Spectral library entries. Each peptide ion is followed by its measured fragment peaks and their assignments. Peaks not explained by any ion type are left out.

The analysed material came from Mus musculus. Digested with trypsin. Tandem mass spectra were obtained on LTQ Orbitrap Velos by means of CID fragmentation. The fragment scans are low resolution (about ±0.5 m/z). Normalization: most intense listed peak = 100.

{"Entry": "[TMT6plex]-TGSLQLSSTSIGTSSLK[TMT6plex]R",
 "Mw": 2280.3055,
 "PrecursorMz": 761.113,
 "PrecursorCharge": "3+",
 "ms2": {"755.3": [100, "precursor-H2O(3+)"], "977.5": [98, "y7"], "716.5": [88, "b5"], "976.2": [47, "y17(2+)"], "732.7": [42, "y4"], "904.2": [41, "y15(2+)"], "948.0": [38, "y16(2+)"], "978.5": [37, "y7+i"], "783.7": [33, "y13(2+)"], "717.4": [33, "b5+i"], "847.8": [32, "y14(2+)"], "683.8": [30, "y11(2+)"], "829.7": [30, "b6"], "1045.2": [27, "b17-H2O(2+)"], "475.2": [24, "b3"]}}
P(correct): 0.99

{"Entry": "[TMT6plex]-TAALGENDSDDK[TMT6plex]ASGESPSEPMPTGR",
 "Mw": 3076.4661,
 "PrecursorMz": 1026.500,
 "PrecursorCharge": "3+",
 "ms2": {"880.8": [100, "y15(2+)"], "938.1": [66, "y16(2+)"], "1039.2": [45, "y18(2+)"], "1210.7": [40, "b20(2+)"], "1001.5": [36, "b8"], "1246.8": [33, "y22(2+)"], "658.3": [31, "y6"], "1010.9": [19, "b16(2+)"], "1374.5": [19, "y25(2+)"], "1324.8": [18, "b22(2+)"], "1054.1": [16, "b17(2+)"], "473.3": [15, "b3"], "971.5": [15, "y9"], "1058.5": [14, "y10"], "1002.6": [12, "b8+i"], "1338.7": [11, "y24(2+)"], "659.4": [11, "y6+i"], "1153.6": [10, "y20(2+)"], "586.3": [9, "b4"], "1187.6": [9, "y11"], "1452.5": [9, "b25(2+)"], "1402.6": [8, "y14"], "1059.4": [8, "y10+i"], "1331.6": [7, "y13"], "929.0": [7, "y16-H2O(2+)"], "1201.5": [7, "b20-H2O(2+)"]}}
P(correct): 0.99

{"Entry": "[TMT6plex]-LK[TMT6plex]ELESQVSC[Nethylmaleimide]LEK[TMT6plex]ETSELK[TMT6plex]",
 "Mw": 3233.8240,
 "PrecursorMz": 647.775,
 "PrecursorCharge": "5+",
 "ms2": {"916.3": [100, "b17(3+)"], "376.3": [89, "y1"], "767.7": [63, "b13(3+) or y9(2+)"], "810.5": [55, "b14(3+)"], "489.4": [48, "y2"], "851.1": [43, "b10(2+)"], "618.4": [41, "y3"], "705.5": [26, "y4"], "925.6": [24, "y11(2+) or b4-NH3"]}}
P(correct): 0.98